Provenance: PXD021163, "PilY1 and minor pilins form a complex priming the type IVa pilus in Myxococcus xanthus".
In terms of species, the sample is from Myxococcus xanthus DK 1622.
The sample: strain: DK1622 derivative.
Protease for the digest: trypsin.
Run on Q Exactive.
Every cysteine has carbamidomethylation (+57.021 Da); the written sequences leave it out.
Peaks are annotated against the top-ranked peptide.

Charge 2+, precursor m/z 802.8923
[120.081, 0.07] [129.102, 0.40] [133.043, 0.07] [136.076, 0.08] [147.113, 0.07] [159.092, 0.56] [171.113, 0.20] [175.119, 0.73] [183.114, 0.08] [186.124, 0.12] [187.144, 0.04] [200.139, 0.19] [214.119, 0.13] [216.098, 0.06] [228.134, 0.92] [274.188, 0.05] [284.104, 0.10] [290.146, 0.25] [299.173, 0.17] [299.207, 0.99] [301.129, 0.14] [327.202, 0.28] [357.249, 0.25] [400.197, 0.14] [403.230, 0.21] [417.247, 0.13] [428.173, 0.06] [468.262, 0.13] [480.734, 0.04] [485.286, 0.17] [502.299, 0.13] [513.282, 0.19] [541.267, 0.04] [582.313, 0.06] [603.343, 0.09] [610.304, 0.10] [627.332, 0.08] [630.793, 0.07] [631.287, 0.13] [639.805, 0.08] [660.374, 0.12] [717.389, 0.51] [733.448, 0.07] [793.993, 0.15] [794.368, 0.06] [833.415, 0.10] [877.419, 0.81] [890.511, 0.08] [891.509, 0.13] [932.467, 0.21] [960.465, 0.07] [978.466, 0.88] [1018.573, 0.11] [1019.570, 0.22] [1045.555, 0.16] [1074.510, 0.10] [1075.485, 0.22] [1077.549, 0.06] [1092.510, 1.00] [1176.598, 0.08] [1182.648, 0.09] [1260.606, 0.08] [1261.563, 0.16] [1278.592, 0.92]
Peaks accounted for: 175.119 [y1] | 290.146 [y2] | 403.230 [y3] | 502.299 [y4] | 603.343 [y5] | 660.374 [y6] | 717.389 [y7] | 877.419 [y8] | 978.466 [y9] | 1092.510 [y10] | 1278.592 [y11] | 639.805 [y11²⁺] | 171.113 [b2] | 228.134 [b3] | 327.202 [b4] | 513.282 [b5] | 960.465 [y9-H2O] | 480.734 [y9-H2O²⁺] | 1075.485 [y10-NH3] | 1261.563 [y11-NH3] | 630.793 [y11-H2O²⁺] | 631.287 [y11-NH3²⁺] | 610.304 [b6-NH3] | 200.139 [a3] | 299.207 [a4] | 485.286 [a5] | 214.119 [int(GGV)] | 216.098 [int(NT)] | 301.129 [int(WN)] | 400.197 [int(VWN)] | 133.043 [imm. C(cam)] | 159.092 [imm. W]
ID: LGGVWNTCGGTVIDR
Confidence in the match: strong
PTMs: only the fixed ones; Molecular formula: C68H109N21O22S; Calculated monoisotopic mass: 1603.7777 Da; Error: -4.8 ppm; Share of listed intensity explained: 74%; Source protein: dTDP-4-dehydrorhamnose reductase (MXAN_4612, Q1D3J3); Protein's organism: Myxococcus xanthus; Order not shown by the fragments: L1-G2